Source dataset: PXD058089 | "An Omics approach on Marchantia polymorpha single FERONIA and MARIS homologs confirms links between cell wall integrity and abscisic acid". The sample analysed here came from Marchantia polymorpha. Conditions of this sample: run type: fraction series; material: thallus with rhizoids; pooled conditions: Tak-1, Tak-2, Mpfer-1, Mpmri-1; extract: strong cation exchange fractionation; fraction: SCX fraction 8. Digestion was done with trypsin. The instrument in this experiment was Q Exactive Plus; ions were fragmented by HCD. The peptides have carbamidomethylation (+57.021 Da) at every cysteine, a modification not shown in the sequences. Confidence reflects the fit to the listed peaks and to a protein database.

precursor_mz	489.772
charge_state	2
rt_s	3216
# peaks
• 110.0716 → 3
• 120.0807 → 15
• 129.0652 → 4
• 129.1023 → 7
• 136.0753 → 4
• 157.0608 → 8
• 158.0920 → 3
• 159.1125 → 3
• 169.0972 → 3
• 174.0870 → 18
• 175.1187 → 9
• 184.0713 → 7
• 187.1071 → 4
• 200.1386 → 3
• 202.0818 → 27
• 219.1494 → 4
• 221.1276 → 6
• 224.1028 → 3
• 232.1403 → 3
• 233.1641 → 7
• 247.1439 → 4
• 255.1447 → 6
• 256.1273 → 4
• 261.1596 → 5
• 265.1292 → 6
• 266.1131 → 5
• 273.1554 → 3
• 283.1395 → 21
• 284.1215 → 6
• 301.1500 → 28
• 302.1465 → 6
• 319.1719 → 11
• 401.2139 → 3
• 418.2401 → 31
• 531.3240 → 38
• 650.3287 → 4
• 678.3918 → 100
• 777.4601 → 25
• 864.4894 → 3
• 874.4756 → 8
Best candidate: NSVFIVSGR - very high
Chemical formula: C43H71N13O13
Monoisotopic mass: 977.5294 Da
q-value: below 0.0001
Protein's organism: Marchantia polymorpha
Neutral mass: 977.529 Da
What each peak is: 120.08: imm F, 158.09: y1-17, 159.11: int(SV-28), 169.10: int(SV-18), 174.09: a2, 175.12: y1, 184.07: b2-18, 187.11: int(SV), 202.08: b2, 219.15: int(VF-28), 232.14: y2, 233.16: int(FI-28), 247.14: int(VF), 261.16: int(FI), 273.16: a3, 283.14: b3-18, 284.12: b3-17, 301.15: b3, 302.15: y3-17, 319.17: y3, 401.21: y4-17, 418.24: y4, 531.32: y5, 678.39: y6, 777.46: y7, 864.49: y8